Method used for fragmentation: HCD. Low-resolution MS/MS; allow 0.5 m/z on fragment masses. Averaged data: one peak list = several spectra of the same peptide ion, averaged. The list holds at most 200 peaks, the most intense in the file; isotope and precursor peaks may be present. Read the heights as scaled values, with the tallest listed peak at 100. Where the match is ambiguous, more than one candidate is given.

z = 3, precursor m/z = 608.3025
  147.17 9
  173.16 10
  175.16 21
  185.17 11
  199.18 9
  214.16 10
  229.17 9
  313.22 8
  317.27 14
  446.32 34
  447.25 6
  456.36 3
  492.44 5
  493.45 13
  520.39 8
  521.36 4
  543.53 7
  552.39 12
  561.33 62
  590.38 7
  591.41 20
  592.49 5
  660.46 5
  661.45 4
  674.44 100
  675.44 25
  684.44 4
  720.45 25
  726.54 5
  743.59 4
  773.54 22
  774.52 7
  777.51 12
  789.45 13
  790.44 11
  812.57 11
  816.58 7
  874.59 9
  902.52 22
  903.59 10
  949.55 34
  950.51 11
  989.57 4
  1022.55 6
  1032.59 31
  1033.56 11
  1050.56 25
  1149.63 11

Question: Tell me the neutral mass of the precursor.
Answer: 1821.886 Da. Working: subtract the proton mass 1.00728 from the m/z, then multiply by 3.

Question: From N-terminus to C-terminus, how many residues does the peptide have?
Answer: Residue count: 17.

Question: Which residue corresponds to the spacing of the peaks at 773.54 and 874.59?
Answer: A difference of 101.05 is observed; it matches threonine (T), residue mass 101.05.

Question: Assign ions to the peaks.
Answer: y1 at 175.16, y3 at 317.27, y4 at 446.32, y5 at 561.33, y6 at 674.44, y7 at 773.54, y8 at 874.59, y9 at 989.57, y11++ at 552.39, b4 at 520.39, b5 at 591.41, b6 at 720.45, b7 at 777.51, b9 at 949.55, b10 at 1050.56, b11 at 1149.63, b15++ at 789.45, y2-NH3 at 229.17, b10-H2O at 1032.59, a4 at 492.44, y4 13C at 447.25, b5 13C at 592.49, y6 13C at 675.44, b9 13C at 950.51, b10-H2O 13C at 1033.56

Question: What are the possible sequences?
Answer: TRVYAEGGDTVLDEAAR
Probability: 99%
Also possible: none found

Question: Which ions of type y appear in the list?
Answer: y1, y3, y4, y5, y6, y7, y8, y9 and y11.

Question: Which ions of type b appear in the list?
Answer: b4, b5, b6, b7, b9, b10, b11 and b15.

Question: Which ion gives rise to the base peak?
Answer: You are looking at y6 at m/z 674.44, which corresponds to the last 6 residues (LDEAAR), charge 1+.